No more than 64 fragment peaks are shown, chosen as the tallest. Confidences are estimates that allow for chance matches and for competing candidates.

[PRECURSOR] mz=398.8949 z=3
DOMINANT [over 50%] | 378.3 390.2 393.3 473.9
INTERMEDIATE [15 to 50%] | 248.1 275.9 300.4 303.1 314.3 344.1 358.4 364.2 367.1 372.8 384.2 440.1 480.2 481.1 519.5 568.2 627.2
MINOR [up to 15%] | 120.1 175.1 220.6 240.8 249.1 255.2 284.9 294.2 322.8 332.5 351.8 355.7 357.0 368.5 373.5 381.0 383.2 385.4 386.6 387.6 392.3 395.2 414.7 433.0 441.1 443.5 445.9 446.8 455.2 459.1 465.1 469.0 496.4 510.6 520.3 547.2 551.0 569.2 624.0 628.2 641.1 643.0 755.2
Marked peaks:
ion	m/z
b4^2	378.3
y3	440.1
y4	568.2
b2	480.2
b1	367.1
b3	627.2
y5^2	358.4
y2	303.1
b3^2	314.3
b2 isotope	481.1
y4 isotope	569.2
y1	175.1
y6^2	414.7
b6^2	510.6
y3 isotope	441.1
immonium F	120.1
y3^2	220.6
b3 isotope	628.2
Best candidate: [TMT6plex]-HLFQHQR, 0.99
Error: +0.7 ppm
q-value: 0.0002
Source protein: Transmembrane and coiled-coil domains protein 1 (Tmcc1, Q69ZZ6)
Position in protein: 54-60
Taxon: Mus musculus
Neutral mass: 1193.663 Da
Residues the ladder does not order: none

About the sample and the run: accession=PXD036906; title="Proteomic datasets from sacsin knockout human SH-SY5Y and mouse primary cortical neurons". Origin (species): Mus musculus. Cleaved with trypsin. Peptide fragmentation: CID. Low-resolution MS/MS; allow 0.5 m/z on fragment masses.